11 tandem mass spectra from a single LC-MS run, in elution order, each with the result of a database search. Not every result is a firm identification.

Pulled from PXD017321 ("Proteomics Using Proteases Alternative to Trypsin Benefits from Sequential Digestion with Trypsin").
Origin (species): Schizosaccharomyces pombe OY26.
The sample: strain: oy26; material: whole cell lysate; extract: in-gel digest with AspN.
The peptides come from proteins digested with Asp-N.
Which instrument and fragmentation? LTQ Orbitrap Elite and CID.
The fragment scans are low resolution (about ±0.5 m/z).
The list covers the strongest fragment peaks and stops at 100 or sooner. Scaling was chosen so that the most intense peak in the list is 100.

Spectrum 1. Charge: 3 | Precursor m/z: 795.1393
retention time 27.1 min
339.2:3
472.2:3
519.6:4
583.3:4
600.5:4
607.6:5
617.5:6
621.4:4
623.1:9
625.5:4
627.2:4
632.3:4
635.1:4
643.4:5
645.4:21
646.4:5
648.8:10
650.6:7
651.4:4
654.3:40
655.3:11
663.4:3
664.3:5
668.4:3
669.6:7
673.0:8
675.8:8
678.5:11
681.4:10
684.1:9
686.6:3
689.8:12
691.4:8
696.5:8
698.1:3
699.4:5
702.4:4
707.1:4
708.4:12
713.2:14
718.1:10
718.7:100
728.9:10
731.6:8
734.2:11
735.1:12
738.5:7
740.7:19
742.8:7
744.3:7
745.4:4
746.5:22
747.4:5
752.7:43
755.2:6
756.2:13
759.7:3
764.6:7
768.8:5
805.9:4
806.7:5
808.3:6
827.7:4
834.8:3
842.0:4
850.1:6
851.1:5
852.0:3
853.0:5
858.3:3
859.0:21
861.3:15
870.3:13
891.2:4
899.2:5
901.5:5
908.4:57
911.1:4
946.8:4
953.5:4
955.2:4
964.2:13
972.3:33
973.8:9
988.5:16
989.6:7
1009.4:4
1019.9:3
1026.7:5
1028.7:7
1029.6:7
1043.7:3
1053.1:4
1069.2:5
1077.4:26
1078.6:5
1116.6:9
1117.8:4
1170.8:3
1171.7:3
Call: ETPIKVTKNKKKSKKPSKANE
Assignment confidence: 0.99
Precursor mass error: +0.1 ppm
Share of listed intensity explained: 37%
Precursor neutral mass: 2382.396 Da
Cleavage: one end was not made by the enzyme
Order not shown by the fragments: E1-T2, P3-I4, T7-K10, P16-A19, N20-E21
Assignments:
m/z 623.1: y11++
m/z 645.4: y6
m/z 646.4: y6 M+1
m/z 668.4: b6
m/z 708.4: b19+++
m/z 718.7: y19+++
m/z 735.1: y13-H2O++
m/z 861.3: b15-H2O++
m/z 870.3: b15++
m/z 901.5: y8
m/z 908.4: y16++
m/z 972.3: y17++
m/z 988.5: y9
m/z 989.6: y9 M+1
m/z 1077.4: y19++
m/z 1116.6: y10
m/z 1117.8: y10 M+1

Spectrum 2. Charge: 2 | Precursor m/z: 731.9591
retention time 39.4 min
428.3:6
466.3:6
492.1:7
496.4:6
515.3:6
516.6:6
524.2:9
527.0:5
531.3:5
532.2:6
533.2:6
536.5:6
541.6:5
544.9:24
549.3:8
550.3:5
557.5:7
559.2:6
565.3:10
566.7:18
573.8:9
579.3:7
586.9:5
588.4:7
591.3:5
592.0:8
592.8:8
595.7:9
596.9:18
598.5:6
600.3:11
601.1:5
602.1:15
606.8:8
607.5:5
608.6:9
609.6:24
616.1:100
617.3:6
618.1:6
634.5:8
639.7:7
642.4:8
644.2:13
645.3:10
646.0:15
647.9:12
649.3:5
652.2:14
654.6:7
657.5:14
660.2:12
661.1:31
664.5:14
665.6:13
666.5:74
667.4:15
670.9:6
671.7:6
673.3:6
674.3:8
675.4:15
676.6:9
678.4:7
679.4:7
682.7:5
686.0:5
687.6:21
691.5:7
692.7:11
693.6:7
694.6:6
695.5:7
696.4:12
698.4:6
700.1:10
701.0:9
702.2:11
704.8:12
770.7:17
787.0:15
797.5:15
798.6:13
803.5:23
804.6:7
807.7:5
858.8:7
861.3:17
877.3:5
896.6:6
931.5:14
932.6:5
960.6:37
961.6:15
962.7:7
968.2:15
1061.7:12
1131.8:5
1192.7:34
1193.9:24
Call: AAKPKAVHKSLVTL
Assignment confidence: 0.99
Precursor mass error: +0.4 ppm
Share of listed intensity explained: 33%
Precursor neutral mass: 1461.904 Da
Cleavage: one end was not made by the enzyme
Order not shown by the fragments: P4-K5, S10-L11, T13-L14
Assignments:
m/z 496.4: b5
m/z 549.3: b6-H2O
m/z 596.9: y11++
m/z 616.1: b12++
m/z 642.4: y6-H2O
m/z 661.1: y12++
m/z 666.5: b7
m/z 667.4: b7 M+1
m/z 797.5: y7
m/z 803.5: b8
m/z 804.6: b8 M+1
m/z 896.6: y8
m/z 931.5: b9
m/z 932.6: b9 M+1
m/z 1131.8: b11
m/z 1192.7: y11
m/z 1193.9: y11 M+1

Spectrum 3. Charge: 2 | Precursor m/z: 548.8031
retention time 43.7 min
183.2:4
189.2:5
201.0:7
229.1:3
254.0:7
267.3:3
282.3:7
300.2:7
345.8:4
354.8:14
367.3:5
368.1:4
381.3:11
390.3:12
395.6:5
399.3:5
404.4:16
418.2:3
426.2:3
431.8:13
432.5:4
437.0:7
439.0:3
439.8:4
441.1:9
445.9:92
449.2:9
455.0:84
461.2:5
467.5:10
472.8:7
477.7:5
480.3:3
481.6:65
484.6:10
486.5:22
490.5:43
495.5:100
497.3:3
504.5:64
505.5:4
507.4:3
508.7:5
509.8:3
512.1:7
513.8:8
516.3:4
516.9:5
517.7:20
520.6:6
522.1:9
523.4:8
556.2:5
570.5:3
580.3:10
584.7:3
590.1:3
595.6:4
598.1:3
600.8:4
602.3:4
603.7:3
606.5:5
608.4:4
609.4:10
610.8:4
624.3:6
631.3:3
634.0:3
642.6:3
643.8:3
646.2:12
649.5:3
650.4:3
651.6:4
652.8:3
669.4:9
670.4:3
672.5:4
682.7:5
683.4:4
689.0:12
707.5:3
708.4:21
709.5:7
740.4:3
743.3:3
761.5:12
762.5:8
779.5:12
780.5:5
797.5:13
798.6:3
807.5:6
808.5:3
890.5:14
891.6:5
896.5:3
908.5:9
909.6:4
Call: EAVKLTHEVA
Assignment confidence: 0.99
Precursor mass error: -0.7 ppm
Share of listed intensity explained: 27%
Precursor neutral mass: 1095.592 Da
Cleavage: one end was not made by the enzyme
Order not shown by the fragments: L5-T6
Assignments:
m/z 183.2: b2-H2O
m/z 189.2: y2
m/z 201.0: b2
m/z 390.3: b7++ or y7-H2O++
m/z 455.0: b8++ or y4
m/z 484.6: y9++
m/z 504.5: b9++
m/z 642.6: b6
m/z 669.4: y6
m/z 670.4: y6 M+1
m/z 761.5: b7-H2O
m/z 779.5: b7
m/z 797.5: y7
m/z 798.6: y7 M+1
m/z 890.5: b8-H2O
m/z 891.6: b8-H2O M+1
m/z 896.5: y8
m/z 908.5: b8
m/z 909.6: b8 M+1

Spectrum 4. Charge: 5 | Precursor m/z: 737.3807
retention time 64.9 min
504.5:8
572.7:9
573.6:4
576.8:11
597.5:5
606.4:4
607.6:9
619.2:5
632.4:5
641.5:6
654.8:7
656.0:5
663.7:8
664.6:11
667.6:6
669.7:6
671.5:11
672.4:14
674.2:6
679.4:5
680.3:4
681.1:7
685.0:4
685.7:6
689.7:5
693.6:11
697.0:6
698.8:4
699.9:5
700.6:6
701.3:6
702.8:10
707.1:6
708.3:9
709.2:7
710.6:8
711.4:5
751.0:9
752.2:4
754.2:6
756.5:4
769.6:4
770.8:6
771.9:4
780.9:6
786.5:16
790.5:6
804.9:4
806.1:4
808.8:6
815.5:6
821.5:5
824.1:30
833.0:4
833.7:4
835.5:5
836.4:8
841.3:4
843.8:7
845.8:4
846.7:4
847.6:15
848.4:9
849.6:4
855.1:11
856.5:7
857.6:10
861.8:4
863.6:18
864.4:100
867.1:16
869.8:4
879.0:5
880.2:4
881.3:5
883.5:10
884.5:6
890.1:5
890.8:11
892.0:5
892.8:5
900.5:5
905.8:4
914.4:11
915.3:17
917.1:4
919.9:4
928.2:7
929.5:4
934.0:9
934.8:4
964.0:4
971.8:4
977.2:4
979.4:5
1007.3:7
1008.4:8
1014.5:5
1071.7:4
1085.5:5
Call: DKRLQLEMAKLDVESAKPENLEHC[Carbamidomethyl]KSAVRSAE at M+1
Assignment confidence: 0.95
Share of listed intensity explained: 27%
Precursor neutral mass: 3681.867 Da (M+1 peak)
Order not shown by the fragments: D1-E7, M8-A9, L11-A16, P18-E19, N20-C24, K25-S26, A27-E32
Assignments:
m/z 607.6: b10++
m/z 632.4: y6
m/z 751.0: y13++
m/z 824.1: y22+++
m/z 847.6: y8
m/z 864.4: y15++
m/z 883.5: b7
m/z 884.5: b7 M+1
m/z 914.4: b16++
m/z 934.0: y25+++
m/z 1085.5: b9

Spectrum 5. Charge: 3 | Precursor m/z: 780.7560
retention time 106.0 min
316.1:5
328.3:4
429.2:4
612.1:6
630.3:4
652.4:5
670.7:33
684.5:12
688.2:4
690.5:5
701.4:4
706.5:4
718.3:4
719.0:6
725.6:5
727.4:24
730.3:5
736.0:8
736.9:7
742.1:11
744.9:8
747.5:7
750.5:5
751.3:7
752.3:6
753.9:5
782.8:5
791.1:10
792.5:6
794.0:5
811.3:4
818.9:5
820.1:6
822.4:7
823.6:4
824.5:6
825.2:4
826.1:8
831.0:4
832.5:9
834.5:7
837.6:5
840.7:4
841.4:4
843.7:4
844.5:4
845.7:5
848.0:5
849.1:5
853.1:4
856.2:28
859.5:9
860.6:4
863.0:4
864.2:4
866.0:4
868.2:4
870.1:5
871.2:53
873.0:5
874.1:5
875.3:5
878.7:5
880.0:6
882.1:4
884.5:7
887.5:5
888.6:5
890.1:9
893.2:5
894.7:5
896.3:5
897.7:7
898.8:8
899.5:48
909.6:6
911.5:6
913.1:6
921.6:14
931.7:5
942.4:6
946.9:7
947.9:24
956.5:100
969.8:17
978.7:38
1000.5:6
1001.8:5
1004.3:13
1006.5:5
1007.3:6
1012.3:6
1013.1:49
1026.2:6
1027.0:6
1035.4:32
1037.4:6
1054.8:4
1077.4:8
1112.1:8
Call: DAELNSEQLPATEKLKMLPLV at M+1
Assignment confidence: 0.95
Share of listed intensity explained: 28%
Precursor neutral mass: 2339.246 Da (M+1 peak)
Order not shown by the fragments: D1-E3, P10-L18, P19-V21
Assignments:
m/z 316.1: b3
m/z 328.3: y3
m/z 429.2: b4
m/z 630.3: b6
m/z 670.7: y12++
m/z 727.4: y13++
m/z 742.1: y20+++ or b7-NH3
m/z 791.1: y14++
m/z 887.5: b8
m/z 890.1: y16-H2O++
m/z 898.8: y16++
m/z 956.5: y17++
m/z 1000.5: b9
m/z 1013.1: y18++

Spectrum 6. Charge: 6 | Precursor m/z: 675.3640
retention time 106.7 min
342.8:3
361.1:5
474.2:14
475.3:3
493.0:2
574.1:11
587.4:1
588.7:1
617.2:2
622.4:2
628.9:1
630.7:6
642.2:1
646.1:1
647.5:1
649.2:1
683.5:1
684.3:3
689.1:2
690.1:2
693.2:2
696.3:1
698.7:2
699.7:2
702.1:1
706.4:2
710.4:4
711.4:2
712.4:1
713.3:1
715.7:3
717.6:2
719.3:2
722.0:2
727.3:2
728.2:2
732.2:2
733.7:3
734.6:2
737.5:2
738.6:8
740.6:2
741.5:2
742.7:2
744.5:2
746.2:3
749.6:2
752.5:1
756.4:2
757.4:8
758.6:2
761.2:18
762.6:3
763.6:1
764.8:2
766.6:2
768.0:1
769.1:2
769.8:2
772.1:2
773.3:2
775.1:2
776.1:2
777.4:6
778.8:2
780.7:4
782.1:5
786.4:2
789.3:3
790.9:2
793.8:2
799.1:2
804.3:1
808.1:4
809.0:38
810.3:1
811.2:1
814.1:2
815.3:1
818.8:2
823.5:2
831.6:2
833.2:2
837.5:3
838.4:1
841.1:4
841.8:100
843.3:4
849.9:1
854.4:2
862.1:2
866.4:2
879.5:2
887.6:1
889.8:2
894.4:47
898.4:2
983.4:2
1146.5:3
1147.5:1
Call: DMNLKPELLRGIYAYGFERPSAIQQRAIMPILGER at M+1
Assignment confidence: 0.85
Runners-up: other, 0.15
Share of listed intensity explained: 29%
Precursor neutral mass: 4046.140 Da (M+1 peak)
Order not shown by the fragments: D1-A14, Y15-M29, P30-I31, L32-R35
Assignments:
m/z 342.8: y6++
m/z 474.2: y4
m/z 475.3: y4 M+1
m/z 684.3: y6
m/z 808.1: b14++
m/z 841.8: y15++ or b22+++

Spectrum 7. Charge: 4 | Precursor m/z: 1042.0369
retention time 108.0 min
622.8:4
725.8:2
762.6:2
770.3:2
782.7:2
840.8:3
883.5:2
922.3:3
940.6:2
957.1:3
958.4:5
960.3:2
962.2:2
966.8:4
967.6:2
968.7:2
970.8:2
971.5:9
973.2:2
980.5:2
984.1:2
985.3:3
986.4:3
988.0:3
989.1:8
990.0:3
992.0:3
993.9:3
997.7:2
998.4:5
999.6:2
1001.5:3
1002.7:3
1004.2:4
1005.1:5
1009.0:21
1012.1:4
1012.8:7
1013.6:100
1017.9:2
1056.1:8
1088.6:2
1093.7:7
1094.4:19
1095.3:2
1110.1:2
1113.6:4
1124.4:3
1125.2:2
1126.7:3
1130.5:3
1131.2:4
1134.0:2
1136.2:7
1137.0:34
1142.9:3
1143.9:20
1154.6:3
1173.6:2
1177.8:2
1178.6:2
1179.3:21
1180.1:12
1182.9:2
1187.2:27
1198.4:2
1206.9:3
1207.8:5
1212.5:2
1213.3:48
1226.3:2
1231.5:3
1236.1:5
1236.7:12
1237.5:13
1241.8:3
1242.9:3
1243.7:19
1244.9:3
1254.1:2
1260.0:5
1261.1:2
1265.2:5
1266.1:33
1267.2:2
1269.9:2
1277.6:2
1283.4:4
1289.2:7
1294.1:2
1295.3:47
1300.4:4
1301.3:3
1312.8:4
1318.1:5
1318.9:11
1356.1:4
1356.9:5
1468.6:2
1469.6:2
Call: DPASSATKQNIPSRLIISPQFALGSVLEYEN[Deamidated]QRRAFC[Carbamidomethyl]
Assignment confidence: 0.40
Runners-up: DPASSATKQNIPSRLIISPQFALGSVLEYENQ[Deamidated]RRAFC[Carbamidomethyl], 0.40; DPASSATKQNIPSRLIISPQFALGSVLEYENQRRAFC[Carbamidomethyl] at M+1, 0.10
Precursor neutral mass: 4164.118 Da
Assignments, assuming the first:
m/z 1056.1: y27+++
m/z 1113.6: b11
m/z 1137.0: y29+++
m/z 1143.9: y19++
m/z 1179.3: y30+++
m/z 1187.2: y20++
m/z 1213.3: y31+++
m/z 1236.7: y32+++
m/z 1243.7: y21++
m/z 1266.1: y33+++

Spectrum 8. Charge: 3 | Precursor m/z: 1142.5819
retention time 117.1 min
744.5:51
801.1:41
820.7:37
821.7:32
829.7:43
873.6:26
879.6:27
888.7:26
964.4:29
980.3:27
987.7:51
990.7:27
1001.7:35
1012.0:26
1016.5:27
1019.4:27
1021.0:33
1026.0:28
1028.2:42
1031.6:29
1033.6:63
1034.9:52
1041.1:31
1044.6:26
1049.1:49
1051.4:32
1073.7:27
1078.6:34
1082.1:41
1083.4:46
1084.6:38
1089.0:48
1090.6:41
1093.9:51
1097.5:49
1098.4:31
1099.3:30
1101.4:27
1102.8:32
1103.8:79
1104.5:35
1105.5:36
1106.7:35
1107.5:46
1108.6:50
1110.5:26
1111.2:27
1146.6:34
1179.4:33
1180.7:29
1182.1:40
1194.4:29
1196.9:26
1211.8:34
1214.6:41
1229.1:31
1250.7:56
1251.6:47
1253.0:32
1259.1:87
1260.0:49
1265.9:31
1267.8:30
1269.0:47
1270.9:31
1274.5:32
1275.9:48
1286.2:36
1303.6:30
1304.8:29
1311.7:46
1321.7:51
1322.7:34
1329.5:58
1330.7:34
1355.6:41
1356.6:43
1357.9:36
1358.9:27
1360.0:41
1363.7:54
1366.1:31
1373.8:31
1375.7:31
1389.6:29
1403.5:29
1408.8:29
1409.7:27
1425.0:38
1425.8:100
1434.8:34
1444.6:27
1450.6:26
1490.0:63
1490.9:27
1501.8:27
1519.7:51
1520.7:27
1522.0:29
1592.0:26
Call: DTGIGMTKNDLINNLGVIAKSGTKQFMEAAASGA at M+2
Assignment confidence: 0.70
Runners-up: DTGIGMTKNDLIN[Deamidated]NLGVIAKSGTKQFMEAAASGA at M+1, 0.15; other, 0.15
Deamidation and a 13C precursor both add about 1 Da.
Precursor neutral mass: 3424.724 Da (M+2 peak)
Assignments, assuming the first:
m/z 1033.6: b10
m/z 1083.4: y22++
m/z 1107.5: b22++
m/z 1211.8: y12
m/z 1269.0: y13
m/z 1373.8: b13
m/z 1425.0: b27++
m/z 1519.7: y30++

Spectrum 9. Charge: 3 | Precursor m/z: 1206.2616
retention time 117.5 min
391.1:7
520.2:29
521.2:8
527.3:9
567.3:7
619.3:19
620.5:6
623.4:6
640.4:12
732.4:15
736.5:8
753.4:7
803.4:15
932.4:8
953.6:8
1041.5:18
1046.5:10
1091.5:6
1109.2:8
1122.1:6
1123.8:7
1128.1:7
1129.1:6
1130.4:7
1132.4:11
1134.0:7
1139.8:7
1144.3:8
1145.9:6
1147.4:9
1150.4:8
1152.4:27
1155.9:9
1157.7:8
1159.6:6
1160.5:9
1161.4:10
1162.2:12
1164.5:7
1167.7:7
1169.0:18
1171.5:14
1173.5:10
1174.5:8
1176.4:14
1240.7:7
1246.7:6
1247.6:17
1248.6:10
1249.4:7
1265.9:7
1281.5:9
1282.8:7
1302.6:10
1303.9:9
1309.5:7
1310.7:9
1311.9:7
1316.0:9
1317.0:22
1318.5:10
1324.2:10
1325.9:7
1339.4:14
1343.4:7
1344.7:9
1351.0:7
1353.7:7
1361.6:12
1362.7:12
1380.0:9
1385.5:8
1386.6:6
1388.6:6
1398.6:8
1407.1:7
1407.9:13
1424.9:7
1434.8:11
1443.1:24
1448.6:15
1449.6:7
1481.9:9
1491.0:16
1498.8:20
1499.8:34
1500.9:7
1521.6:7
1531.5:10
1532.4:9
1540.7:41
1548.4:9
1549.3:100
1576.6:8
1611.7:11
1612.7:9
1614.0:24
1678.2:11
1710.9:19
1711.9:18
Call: DALEQLTNEKNELIVSLEQSNSNNEALVEERS at M+1
Assignment confidence: 0.70
Runners-up: DALEQLTNEKNELIVSLEQSN[Deamidated]SNNEALVEERS, 0.10; DALEQLTNEKN[Deamidated]ELIVSLEQSNSNNEALVEERS, 0.10; other, 0.10
Deamidation and a 13C precursor both add about 1 Da.
Precursor neutral mass: 3615.763 Da (M+1 peak)
Assignments, assuming the first:
m/z 391.1: y3
m/z 520.2: y4
m/z 521.2: y4 M+1
m/z 619.3: y5
m/z 732.4: y6
m/z 753.4: b7-H2O
m/z 803.4: y7
m/z 932.4: y8
m/z 953.6: y17++
m/z 1046.5: y9
m/z 1128.1: b20++
m/z 1160.5: y10
m/z 1247.6: y11
m/z 1248.6: y11 M+1
m/z 1361.6: y12
m/z 1362.7: y12 M+1
m/z 1407.1: b25++
m/z 1443.1: b26++
m/z 1448.6: y13
m/z 1449.6: y13 M+1
m/z 1498.8: b13
m/z 1540.7: b28-NH3++
m/z 1576.6: y14
m/z 1611.7: b14
m/z 1612.7: b14 M+1
m/z 1678.2: b30++
m/z 1710.9: b15
m/z 1711.9: b15 M+1

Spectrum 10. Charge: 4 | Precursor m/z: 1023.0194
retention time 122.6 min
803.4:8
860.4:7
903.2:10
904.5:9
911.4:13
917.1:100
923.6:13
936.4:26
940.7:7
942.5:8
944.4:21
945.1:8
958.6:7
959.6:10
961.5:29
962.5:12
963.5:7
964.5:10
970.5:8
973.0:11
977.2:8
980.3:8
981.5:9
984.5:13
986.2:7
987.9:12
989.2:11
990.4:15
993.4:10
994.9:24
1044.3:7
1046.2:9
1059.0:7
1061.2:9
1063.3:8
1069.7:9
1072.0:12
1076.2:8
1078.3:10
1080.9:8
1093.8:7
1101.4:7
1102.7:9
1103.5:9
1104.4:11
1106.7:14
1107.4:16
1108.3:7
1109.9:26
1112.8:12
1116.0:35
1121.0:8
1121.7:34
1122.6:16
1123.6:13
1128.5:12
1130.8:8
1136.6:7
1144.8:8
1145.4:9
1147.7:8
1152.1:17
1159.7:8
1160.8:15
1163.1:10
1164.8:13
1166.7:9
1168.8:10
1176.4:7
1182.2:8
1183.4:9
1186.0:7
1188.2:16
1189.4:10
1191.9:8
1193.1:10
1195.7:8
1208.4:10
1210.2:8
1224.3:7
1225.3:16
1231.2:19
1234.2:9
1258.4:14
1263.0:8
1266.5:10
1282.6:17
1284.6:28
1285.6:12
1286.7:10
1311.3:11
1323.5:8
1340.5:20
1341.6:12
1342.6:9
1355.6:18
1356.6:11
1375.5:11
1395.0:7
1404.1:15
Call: DGIIKELNNDLDPTLRYAGMFATALAYC[Carbamidomethyl]GTSNSKIVR at M+1
Assignment confidence: 0.50
Runners-up: DGIIKELNN[Deamidated]DLDPTLRYAGMFATALAYC[Carbamidomethyl]GTSNSKIVR, 0.20; DGIIKELN[Deamidated]NDLDPTLRYAGMFATALAYC[Carbamidomethyl]GTSNSKIVR, 0.15; other, 0.15
Precursor neutral mass: 4088.048 Da (M+1 peak)
Assignments, assuming the first:
m/z 803.4: y7
m/z 904.5: y8
m/z 917.1: y25+++
m/z 961.5: y9
m/z 962.5: y9 M+1
m/z 1104.4: y10-NH3
m/z 1116.0: b20++
m/z 1121.7: y10
m/z 1122.6: y10 M+1
m/z 1284.6: y11
m/z 1285.6: y11 M+1
m/z 1323.5: b12-NH3
m/z 1340.5: b12
m/z 1341.6: b12 M+1
m/z 1355.6: y12
m/z 1356.6: y12 M+1

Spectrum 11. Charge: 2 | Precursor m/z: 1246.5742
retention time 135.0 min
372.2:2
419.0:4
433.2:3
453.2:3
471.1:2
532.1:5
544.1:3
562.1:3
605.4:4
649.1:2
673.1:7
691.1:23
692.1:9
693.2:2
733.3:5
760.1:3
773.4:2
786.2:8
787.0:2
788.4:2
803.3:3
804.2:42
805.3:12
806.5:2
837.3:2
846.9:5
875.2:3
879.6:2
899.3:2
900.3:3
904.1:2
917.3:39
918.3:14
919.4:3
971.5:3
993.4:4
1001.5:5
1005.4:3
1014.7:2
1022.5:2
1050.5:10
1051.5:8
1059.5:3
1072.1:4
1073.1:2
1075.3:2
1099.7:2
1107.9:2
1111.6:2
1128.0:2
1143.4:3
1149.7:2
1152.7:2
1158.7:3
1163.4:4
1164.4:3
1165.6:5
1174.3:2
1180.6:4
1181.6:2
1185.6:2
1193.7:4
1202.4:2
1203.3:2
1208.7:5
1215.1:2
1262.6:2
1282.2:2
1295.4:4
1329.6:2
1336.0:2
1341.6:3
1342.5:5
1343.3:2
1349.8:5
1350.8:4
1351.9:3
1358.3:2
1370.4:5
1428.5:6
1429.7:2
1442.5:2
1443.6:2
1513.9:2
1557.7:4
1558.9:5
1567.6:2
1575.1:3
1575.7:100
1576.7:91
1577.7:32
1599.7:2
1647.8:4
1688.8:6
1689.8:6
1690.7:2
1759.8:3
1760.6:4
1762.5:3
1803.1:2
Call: [Acetyl]-DDC[Carbamidomethyl]EELIPEWLGFIKGVVDSE
Assignment confidence: 0.85
Runners-up: other, 0.15
Precursor mass error: -5.1 ppm
Share of listed intensity explained: 65%
Precursor neutral mass: 2491.134 Da
Order not shown by the fragments: D1-E4, P8-E9, W10-L11, F13-I14, K15-E21
Assignments:
m/z 544.1: b4-H2O
m/z 562.1: b4
m/z 673.1: b5-H2O
m/z 691.1: b5
m/z 692.1: b5 M+1
m/z 733.3: y7
m/z 786.2: b6-H2O
m/z 787.0: b6-H2O M+1
m/z 788.4: y14++
m/z 804.2: b6
m/z 805.3: b6 M+1
m/z 899.3: b7-H2O
m/z 917.3: b7
m/z 918.3: b7 M+1
m/z 993.4: y9
m/z 1050.5: y10
m/z 1051.5: y10 M+1
m/z 1143.4: b9
m/z 1349.8: y12
m/z 1350.8: y12 M+1
m/z 1442.5: b11
m/z 1443.6: b11 M+1
m/z 1557.7: y14-H2O
m/z 1575.7: y14
m/z 1576.7: y14 M+1
m/z 1688.8: y15
m/z 1689.8: y15 M+1
m/z 1759.8: b14
m/z 1760.6: b14 M+1